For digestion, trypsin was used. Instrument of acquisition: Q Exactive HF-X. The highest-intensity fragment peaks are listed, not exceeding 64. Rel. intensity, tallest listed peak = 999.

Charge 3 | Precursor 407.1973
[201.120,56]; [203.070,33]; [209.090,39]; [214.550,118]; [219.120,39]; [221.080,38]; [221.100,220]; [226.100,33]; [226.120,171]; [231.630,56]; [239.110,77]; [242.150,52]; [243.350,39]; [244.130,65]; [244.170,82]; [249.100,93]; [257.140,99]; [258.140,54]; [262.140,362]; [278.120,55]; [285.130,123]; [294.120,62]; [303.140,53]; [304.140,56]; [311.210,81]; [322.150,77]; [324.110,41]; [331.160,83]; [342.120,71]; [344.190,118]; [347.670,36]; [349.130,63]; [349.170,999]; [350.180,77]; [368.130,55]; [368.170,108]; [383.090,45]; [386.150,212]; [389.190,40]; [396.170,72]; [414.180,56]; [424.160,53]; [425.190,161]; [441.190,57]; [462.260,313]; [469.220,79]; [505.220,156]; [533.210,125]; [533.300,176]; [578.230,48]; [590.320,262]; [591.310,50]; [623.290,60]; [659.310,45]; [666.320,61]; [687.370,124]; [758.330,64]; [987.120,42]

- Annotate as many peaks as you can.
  [(262.140, "y2"), (349.170, "y3"), (462.260, "y4"), (231.630, "y4^2+"), (533.300, "y5"), (590.320, "y6"), (687.370, "y7"), (344.190, "y7^2+"), (386.150, "b3"), (533.210, "b4"), (758.330, "b7"), (244.130, "y2-18"), (331.160, "y3-18"), (258.140, "y5-18^2+"), (322.150, "b3-64"), (469.220, "b4-64"), (505.220, "a4"), (226.120, "int(PGA)"), (242.150, "int(GAI)")]

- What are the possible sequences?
  M[+15.9949]THFPGAISDK (secure)